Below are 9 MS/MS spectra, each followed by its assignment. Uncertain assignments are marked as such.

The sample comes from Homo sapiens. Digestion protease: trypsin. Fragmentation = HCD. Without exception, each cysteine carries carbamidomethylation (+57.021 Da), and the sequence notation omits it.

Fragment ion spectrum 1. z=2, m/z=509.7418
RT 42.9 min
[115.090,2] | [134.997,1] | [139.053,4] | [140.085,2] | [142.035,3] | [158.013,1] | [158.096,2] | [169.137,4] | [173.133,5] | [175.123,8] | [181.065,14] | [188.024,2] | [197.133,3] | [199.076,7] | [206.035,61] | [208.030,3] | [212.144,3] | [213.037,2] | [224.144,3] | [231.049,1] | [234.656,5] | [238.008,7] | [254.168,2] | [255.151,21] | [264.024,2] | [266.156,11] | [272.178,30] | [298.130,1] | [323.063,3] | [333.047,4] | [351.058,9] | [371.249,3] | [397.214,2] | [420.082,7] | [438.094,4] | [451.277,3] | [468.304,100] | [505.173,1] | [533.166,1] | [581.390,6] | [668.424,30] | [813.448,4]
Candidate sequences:
  (carb)-M(ox)CSLPVPR | 60%
Precursor neutral mass: 1017.469 Da
Identified fragments: no assignments

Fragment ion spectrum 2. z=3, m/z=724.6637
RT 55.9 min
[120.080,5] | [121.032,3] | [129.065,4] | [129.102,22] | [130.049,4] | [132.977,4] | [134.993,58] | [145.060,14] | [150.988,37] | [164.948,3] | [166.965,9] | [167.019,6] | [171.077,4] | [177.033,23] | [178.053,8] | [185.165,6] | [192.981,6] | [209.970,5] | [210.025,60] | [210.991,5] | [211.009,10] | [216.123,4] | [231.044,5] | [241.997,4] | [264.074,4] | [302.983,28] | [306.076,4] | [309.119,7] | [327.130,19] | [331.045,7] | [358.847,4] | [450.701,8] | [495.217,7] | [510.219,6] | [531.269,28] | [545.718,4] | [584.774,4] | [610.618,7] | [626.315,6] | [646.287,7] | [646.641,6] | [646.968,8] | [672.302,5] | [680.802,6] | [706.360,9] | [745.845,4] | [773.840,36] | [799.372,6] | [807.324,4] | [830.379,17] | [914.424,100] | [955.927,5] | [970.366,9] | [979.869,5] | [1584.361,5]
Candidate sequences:
  ESQPAIWNRDAEEDMPQR | 90%
Error: -0.4 ppm
Intensity explained: 34%
Bonds covered: 7 of 17
Precursor neutral mass: 2170.969 Da
Identified fragments:
y15++ 914.42
y12++ 773.84
y4 531.27
b3-H2O 327.13
y13++ 830.38
y5 646.29
b5-H2O 495.22
b6 626.32
y11++ 680.80
y9++ 545.72

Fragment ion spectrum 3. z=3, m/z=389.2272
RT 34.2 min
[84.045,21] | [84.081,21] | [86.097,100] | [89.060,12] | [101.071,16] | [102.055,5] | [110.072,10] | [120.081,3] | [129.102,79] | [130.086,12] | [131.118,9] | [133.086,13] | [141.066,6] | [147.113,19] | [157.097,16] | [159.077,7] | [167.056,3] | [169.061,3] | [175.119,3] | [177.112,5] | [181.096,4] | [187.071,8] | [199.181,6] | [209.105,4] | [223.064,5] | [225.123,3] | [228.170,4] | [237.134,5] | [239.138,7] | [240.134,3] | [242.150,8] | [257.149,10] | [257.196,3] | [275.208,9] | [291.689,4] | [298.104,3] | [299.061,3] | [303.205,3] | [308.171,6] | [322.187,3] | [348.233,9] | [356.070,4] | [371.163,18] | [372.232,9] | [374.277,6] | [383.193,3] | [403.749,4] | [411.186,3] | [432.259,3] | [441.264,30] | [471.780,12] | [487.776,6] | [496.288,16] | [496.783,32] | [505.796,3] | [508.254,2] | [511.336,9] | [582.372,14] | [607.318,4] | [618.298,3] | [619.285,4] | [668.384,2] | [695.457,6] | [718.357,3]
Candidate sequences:
  (carb)-LQGEIAHVKK | 99%
Error: -1.5 ppm
Intensity explained: 72%
Bonds covered: 8 of 9
Precursor neutral mass: 1164.660 Da
Identified fragments:
immonium L/I 86.10
a1 129.10
y9-NH3++ 496.78
y8++ 441.26
immonium E-H2O 84.05
immonium K-NH3 84.08
y1 147.11
immonium Q 101.07
b1 157.10
y9-H2O++ 496.29
y5 582.37
y1-NH3 130.09
immonium H 110.07
y2 275.21
y6++ 348.23
y4 511.34
int GE 187.07
int GE-CO 159.08
int AHV 308.17
y3 374.28
y6 695.46
immonium E 102.06
int HV 237.13
y5++ 291.69
int VK 228.17
y7-H2O++ 403.75
int AH 209.11
y2-H2O 257.20
int IAH 322.19
y8-H2O++ 432.26
int GE-H2O 169.06

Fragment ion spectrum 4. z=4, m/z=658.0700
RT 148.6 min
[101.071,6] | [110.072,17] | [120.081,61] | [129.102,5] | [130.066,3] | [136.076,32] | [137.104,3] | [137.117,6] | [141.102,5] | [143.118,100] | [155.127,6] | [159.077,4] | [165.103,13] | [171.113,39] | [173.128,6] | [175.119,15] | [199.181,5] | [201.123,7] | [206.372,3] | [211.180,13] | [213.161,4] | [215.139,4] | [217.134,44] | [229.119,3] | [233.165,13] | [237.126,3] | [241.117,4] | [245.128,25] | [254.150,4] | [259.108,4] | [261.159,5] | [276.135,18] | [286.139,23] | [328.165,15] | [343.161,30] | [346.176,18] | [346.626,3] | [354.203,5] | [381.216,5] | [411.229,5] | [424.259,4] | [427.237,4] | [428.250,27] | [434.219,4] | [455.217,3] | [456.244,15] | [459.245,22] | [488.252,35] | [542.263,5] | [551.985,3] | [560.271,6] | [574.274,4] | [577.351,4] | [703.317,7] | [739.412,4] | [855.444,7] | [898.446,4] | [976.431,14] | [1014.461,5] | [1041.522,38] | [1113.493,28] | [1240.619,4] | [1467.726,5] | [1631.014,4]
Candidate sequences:
  GLDGIPFTVDATSQIHCIEDFHR isolated at M+1 | 90%
Intensity explained: 63%
Bonds covered: 10 of 22
Precursor neutral mass: 2628.251 Da (M+1 peak)
Identified fragments:
a2 143.12
immonium F 120.08
int PF-CO 217.13
b2 171.11
b4 343.16
y8 1113.49
a5 428.25
int PF 245.13
b3 286.14
y3 459.25
int PFT 346.18
immonium H 110.07
y1 175.12
b5 456.24
int PFT-H2O 328.17
y7 976.43
y5 703.32
int TV 201.12
int PFTVD 560.27
int TV-CO 173.13
immonium Q 101.07
y4 574.27
int LD 229.12

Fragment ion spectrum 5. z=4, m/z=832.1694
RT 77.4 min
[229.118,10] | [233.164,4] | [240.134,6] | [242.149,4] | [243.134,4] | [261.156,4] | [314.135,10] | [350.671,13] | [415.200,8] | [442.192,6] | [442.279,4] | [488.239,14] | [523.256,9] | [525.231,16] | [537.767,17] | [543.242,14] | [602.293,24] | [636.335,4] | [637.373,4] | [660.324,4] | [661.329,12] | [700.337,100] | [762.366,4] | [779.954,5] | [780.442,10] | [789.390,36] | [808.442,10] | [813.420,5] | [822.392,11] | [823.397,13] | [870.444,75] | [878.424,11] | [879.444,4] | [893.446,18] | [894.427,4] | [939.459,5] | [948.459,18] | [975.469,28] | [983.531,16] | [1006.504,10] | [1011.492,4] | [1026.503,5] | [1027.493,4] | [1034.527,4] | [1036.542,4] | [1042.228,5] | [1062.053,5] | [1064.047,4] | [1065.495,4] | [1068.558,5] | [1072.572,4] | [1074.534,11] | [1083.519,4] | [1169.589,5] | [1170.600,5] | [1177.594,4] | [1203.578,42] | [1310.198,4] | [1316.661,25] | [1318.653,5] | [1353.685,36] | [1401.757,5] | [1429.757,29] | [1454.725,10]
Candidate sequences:
  REEFVQWVELLPDTQTPSWLGLPNNAER isolated at M+1 | 75%
  REEFVQWVELLPDTQ(deam)TPSWLGLPNNAER | 15%
Precursor neutral mass: 3324.648 Da (M+1 peak)
Identified fragments for the leading candidate:
y6 700.34
y8 870.44
b9 1203.58
b6 789.39
y12 1353.69
b11 1429.76
b7 975.47
b10 1316.66
b9++ 602.29
y17++ 948.46
b8++ 537.77
y9 983.53
int PDTQT 543.24
b7++ 488.24
y6++ 350.67
b5 661.33
b8 1074.53
int VE 229.12
y13 1454.73
int PDT 314.14
b3 415.20
int PDTQ 442.19
y10 iso1 1170.60
y17-H2O++ 939.46
y10 1169.59
a11 1401.76
y7 813.42
b17-NH3++ 1026.50
int EL 243.13

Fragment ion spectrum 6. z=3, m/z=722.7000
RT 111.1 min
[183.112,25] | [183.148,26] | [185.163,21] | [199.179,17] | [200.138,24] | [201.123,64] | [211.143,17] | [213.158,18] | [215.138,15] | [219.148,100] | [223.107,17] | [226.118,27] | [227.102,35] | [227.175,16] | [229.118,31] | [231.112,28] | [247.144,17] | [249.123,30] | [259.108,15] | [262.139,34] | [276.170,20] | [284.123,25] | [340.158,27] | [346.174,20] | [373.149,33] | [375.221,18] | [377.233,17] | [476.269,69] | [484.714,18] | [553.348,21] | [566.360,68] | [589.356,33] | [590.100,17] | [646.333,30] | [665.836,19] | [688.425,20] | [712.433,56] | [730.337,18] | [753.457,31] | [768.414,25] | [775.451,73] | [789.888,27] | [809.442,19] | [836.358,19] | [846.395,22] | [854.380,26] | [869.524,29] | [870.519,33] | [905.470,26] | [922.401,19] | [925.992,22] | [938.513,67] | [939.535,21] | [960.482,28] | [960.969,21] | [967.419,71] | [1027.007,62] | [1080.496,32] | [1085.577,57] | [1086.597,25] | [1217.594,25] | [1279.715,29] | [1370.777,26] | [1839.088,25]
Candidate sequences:
  IDQSNSHANIFYSVLTIDK isolated at M+1 | 90%
Intensity explained: 32%
Bonds covered: 10 of 18
Precursor neutral mass: 2165.078 Da (M+1 peak)
Identified fragments:
y7 775.45
b9 967.42
y4 476.27
y8 938.51
a2 201.12
y9 1085.58
y2 262.14
y5 589.36
b10 1080.50
b2 229.12
y17-NH3++ 960.48
y6 688.43
b8-NH3 836.36
b13-H2O++ 730.34
y3 375.22

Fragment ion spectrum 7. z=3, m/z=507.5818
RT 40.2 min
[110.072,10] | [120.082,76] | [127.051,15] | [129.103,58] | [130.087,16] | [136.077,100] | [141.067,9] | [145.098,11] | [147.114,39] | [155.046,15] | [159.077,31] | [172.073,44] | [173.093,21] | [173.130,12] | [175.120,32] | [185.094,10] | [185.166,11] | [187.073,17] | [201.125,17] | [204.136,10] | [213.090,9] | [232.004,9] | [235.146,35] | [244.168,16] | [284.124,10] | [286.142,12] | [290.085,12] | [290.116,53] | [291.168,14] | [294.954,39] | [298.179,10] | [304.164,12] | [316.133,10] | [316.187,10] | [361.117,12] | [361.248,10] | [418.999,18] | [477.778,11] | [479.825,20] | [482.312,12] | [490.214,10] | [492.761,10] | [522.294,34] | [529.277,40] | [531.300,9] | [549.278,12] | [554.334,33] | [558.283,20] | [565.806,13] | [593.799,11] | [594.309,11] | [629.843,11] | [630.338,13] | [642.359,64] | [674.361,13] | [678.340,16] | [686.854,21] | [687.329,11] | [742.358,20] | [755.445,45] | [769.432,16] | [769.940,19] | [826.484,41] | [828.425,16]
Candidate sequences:
  GNYACQ(deam)AILTHSGK | 99%
Error: +9.6 ppm
Intensity explained: 39%
Bonds covered: 10 of 13
Precursor neutral mass: 1519.724 Da
Identified fragments:
immonium Y 136.08
y6 642.36
y1-H2O 129.10
y7 755.45
b2 172.07
y8 826.48
y5 529.28
y1 147.11
y10++ 558.28
y1-NH3 130.09
b2-NH3 155.05
y3 291.17
int ACQ(deam) 361.12
y10-H2O++ 549.28
y11++ 593.80
y2 204.14
immonium H 110.07

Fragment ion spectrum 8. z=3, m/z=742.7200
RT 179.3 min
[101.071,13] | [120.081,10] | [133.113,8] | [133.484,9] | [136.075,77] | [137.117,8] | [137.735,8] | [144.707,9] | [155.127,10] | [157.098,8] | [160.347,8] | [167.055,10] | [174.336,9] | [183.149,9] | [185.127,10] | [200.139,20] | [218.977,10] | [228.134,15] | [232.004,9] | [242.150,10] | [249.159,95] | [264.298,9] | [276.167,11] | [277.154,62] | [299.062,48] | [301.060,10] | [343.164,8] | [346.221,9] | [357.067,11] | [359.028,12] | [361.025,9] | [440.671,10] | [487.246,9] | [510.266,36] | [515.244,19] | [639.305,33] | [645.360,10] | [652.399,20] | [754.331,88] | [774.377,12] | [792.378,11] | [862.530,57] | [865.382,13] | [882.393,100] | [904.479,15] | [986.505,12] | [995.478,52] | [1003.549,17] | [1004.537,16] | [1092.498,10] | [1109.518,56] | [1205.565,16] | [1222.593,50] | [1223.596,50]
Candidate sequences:
  IYLTADNLVLNLQDESFTR isolated at M+1 | 90%
Intensity explained: 69%
Bonds covered: 10 of 18
Precursor neutral mass: 2225.138 Da (M+1 peak)
Identified fragments:
y7 882.39
a2 249.16
y6 754.33
immonium Y 136.08
b2 277.15
y9 1109.52
y8 995.48
y10 iso1 1223.60
y10 1222.59
y4 510.27
y5 639.31
int NL-CO 200.14
b9 1003.55
y10-NH3 1205.57
b8 904.48
int NL 228.13
immonium Q 101.07
y7-NH3 865.38
b7-NH3 774.38
b9-NH3 986.51
y2 276.17
y9-NH3 1092.50
immonium F 120.08
int LQ 242.15

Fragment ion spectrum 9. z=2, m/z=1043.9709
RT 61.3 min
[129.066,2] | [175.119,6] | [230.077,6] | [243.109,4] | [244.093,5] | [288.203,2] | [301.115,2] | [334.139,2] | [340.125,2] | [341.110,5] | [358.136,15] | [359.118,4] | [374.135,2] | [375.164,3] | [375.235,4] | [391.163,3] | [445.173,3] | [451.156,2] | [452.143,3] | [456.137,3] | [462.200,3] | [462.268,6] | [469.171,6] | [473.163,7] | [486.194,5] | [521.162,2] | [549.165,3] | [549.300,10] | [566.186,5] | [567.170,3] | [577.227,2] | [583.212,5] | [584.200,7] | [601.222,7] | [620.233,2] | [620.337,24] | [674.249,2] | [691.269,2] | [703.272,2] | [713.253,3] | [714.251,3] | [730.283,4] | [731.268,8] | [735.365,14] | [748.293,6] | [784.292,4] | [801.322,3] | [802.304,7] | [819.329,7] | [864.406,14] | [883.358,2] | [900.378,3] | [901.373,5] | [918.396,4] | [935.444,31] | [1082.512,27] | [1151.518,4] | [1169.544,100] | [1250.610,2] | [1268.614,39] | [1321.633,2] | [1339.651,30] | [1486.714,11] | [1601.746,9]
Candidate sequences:
  GANDQDFAVSFAEDASSSLR | 99%
Error: +1.6 ppm
Intensity explained: 89%
Bonds covered: 18 of 19
Precursor neutral mass: 2085.927 Da
Identified fragments:
y11 1169.54
y12 1268.61
y9 935.44
y13 1339.65
y10 1082.51
y6 620.34
b4 358.14
y7 735.37
y8 864.41
y14 1486.71
y5 549.30
y15 1601.75
b7-NH3 731.27
b8-NH3 802.30
b6-NH3 584.20
b8 819.33
b6 601.22
int NDQD 473.16
y1 175.12
y4 462.27
b5-NH3 469.17
int ND 230.08
b7 748.29
b6-H2O 583.21
int DQ 244.09
b4-NH3 341.11
b9-NH3 901.37
b5 486.19
b3 243.11
b9 918.40
b7-H2O 730.28
y3 375.24
int DQD 359.12
int QDF 391.16
b8-H2O 801.32
b9-H2O 900.38
int QDFA 462.20
b4-H2O 340.13
int DFA 334.14
b2 129.07
y12-H2O 1250.61
int AND 301.12
y13-H2O 1321.63
y2 288.20